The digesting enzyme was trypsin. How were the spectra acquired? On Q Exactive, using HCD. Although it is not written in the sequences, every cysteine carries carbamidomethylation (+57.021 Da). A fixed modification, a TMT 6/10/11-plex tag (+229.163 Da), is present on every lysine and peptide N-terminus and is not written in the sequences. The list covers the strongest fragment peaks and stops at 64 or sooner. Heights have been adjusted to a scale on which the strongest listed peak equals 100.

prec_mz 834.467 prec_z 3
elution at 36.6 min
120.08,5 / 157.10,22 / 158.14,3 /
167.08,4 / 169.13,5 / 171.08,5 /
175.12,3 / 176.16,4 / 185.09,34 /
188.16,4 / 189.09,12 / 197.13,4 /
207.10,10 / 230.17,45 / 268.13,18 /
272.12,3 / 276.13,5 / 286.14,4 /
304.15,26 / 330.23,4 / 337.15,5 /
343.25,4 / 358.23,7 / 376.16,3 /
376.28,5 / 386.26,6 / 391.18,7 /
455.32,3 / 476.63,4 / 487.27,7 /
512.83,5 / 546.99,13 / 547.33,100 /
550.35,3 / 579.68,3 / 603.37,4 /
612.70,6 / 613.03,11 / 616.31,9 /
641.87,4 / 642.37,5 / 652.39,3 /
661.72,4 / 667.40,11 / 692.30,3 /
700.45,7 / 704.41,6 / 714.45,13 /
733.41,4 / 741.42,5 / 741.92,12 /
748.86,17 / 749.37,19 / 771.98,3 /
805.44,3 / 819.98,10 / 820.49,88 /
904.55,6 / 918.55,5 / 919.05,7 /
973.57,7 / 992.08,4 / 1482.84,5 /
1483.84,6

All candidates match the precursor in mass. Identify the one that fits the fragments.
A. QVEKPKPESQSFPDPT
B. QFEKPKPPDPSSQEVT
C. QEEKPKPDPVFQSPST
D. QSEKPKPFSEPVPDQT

(C)

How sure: confident
Annotated peaks: 207.10 [y2], 304.15 [y3], 391.18 [y4], 358.23 [b1], 487.27 [b2], 616.31 [b3], 973.57 [b4], 714.45 [b6^2+], 820.49 [b8^2+], 918.55 [b10^2+], 992.08 [b11^2+], 189.09 [y2-H2O], 286.14 [y3-H2O], 330.23 [a1], 272.12 [int SPS], 667.40 [int PKPD], 120.08 [immonium F], 230.17 [tag ion], 919.05 [b10^2+ isotope]